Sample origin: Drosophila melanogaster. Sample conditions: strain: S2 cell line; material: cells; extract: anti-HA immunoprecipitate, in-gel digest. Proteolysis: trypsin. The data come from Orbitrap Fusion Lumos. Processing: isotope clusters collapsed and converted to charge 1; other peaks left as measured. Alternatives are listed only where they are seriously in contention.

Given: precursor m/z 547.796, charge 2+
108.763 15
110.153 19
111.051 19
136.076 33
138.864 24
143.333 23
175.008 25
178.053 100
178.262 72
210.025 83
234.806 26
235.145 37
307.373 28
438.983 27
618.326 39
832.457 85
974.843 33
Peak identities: 618.33 y6, 832.46 y8 +TI, 235.15 a2, 136.08 Imm-Y
Match: VYTIADSVAR
Estimated confidence: 0.60